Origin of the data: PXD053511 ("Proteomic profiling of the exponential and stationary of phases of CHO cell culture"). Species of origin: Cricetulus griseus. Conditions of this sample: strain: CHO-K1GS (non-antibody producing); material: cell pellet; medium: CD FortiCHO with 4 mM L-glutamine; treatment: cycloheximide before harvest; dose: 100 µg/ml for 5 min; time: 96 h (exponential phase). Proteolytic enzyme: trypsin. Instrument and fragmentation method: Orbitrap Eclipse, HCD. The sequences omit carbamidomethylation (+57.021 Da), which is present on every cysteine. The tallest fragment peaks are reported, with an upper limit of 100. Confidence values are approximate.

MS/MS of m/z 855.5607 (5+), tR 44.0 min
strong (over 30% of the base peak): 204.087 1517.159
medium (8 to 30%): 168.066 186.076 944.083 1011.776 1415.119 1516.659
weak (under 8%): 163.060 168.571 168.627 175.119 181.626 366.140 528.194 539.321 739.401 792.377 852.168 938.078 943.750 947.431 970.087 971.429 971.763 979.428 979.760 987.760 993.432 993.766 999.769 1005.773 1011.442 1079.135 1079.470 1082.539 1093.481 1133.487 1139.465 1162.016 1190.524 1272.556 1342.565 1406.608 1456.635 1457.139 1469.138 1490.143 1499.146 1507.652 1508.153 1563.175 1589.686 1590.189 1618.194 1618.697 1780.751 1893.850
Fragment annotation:
m/z 539.32: y4
m/z 739.40: y6 +AE
m/z 1082.54: y9 +VED
m/z 1893.85: y16
m/z 947.43: y16++
m/z 1093.48: y18++ +YE
m/z 1162.02: y19++ +H
m/z 1190.52: y20++ +G
m/z 168.07: oxonium HexNAc-2H2O
m/z 186.08: oxonium HexNAc-H2O
m/z 204.09: oxonium HexNAc
m/z 366.14: oxonium HexHexNAc
m/z 528.19: oxonium Hex2HexNAc
m/z 943.75: Y0+++
m/z 1011.44: Y1+++
m/z 1079.14: Y2+++
m/z 1415.12: Y0++
m/z 1516.66: Y1++
m/z 1589.69: Y1+Fuc++
m/z 1618.19: Y2++
m/z 944.08: Y0+++ 13C
m/z 1011.78: Y1+++ 13C
m/z 1079.47: Y2+++ 13C
m/z 1517.16: Y1++ 13C
m/z 1590.19: Y1+Fuc++ 13C
m/z 1618.70: Y2++ 13C
Match: N[Glycan:HexNAc4Hex3Fuc1]ATYGHYEPGEEFHDVEDAETYKK 90%
Modifications: an N-glycan of composition HexNAc4Hex3Fuc1 on N1; Formula: C181H265N35O84; Calculated mass: 4272.7541 Da; Error: +3.1 ppm; Matched intensity: 83%; Bond coverage: 7 of 23; Precursor neutral mass: 4272.767 Da; Stretches of unproven order: N1-Y4, Y7-E8, P9-D15, V16-D18, A19-E20, T21-K24